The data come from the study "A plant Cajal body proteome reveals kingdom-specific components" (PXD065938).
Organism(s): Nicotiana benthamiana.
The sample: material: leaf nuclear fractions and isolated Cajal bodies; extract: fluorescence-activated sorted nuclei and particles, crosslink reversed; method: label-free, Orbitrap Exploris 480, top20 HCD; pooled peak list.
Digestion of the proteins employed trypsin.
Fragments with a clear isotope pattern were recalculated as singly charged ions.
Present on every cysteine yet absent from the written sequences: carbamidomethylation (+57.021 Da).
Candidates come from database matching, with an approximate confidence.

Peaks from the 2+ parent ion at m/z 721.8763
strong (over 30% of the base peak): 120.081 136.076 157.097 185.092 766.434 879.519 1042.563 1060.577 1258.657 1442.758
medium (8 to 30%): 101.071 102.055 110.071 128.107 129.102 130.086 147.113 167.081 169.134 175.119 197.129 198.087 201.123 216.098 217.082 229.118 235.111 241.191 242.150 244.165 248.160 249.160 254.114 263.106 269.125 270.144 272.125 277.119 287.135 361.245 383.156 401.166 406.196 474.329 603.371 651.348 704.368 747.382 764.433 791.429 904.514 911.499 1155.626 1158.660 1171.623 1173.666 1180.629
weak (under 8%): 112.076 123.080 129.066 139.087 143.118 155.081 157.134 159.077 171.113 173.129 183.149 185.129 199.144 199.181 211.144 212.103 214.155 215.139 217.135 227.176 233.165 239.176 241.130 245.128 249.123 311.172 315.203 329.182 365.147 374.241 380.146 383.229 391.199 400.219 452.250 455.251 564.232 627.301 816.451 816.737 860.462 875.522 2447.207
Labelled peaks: y1+ +K at 147.113 | y2+ +T at 248.160 | y3+ +L at 361.245 | y4+ +I at 474.329 | y5+ +E at 603.371 | y6+ +Y at 766.434 | y7+ +L at 879.519 | y9+ +EY at 1171.623 | y10+ +S at 1258.657 | b2+ +[Acetyl]-AA at 185.092 | b3+ +S at 272.125 | b4+ +E at 401.166 | b5+ +Y at 564.232 | y1-H2O+ at 129.102 | y1-NH3+ at 130.086 | b2-H2O+ at 167.081 | b3-H2O+ at 254.114 | b4-H2O+ at 383.156 | a2+ at 157.097 | int. SEY at 380.146 | int. EYL at 406.196 | imm. E at 102.055 | imm. Y at 136.076
ID: [Acetyl]-AASEYLYEILTK (leaning, 80%)